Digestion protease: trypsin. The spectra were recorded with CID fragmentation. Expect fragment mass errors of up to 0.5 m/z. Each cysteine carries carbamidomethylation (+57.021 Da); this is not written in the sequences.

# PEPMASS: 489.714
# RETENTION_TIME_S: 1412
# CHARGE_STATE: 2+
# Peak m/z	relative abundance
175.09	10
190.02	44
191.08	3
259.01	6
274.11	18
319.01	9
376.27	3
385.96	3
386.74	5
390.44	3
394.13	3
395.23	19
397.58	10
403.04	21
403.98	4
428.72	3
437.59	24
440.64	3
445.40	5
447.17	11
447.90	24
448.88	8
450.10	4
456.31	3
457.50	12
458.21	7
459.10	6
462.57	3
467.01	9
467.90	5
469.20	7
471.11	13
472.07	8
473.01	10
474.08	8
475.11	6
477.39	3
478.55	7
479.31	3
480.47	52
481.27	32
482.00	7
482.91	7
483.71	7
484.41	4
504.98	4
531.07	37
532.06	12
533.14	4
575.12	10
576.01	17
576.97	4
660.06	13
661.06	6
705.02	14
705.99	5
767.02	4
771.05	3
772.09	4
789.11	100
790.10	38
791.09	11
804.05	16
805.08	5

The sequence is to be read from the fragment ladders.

For precursor m/z 489.714 and charge 2+: neutral mass 977.413 Da.

y series, read from the C-terminus, beginning at water plus a proton (19.018):
y1 175.09: +156.07 = R
y2 274.11: +99.02 = V
y3 403.04: +128.93 = E
y? 531.07: +128.03 = a gap (could be K/Q, or A + G, in either order)
y? 660.06: +128.99 = E
y? 789.11: +129.05 = E
Beyond the last y ion, up to the whole peptide (MH+): 189.31 = an unread stretch

b series, N-terminal end first, starting from the mass of a proton (1.007):
b? 190.02: +189.01 = an unread stretch
b? 319.01: +128.99 = E
b? 447.90: +128.89 = E
b? 504.98: +57.08 = G
b? 576.01: +71.03 = A
b? 705.02: +129.01 = E
b? 804.05: +99.03 = V
From the final b ion to the whole peptide (MH+ minus water): 156.36 = R

Reading, N- to C-terminus: (189.01 Da)EEGAEVR (unresolved stretches are given as masses).

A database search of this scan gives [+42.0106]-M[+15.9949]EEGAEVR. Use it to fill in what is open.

189.01 Da is [+42.0106]-M[+15.9949], whose residues add up to 189.046.
Total: 977.412 Da calculated, 977.413 Da from the precursor.

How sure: 0.99
Marked peaks:
175.09 y1 +R
274.11 y2 +V
403.04 y3 +E
531.07 y5 +GA
660.06 y6 +E
789.11 y7 +E
395.23 y7++
190.02 b1 +[+42.0106]-M[+15.9949]
319.01 b2 +E
447.90 b3 +E
504.98 b4 +G
576.01 b5 +A
705.02 b6 +E
804.05 b7 +V
480.47 precursor-H2O++
403.98 y3 isotope
448.88 b3 isotope
532.06 y5 isotope
576.97 b5 isotope
661.06 y6 isotope
705.99 b6 isotope
790.10 y7 isotope
805.08 b7 isotope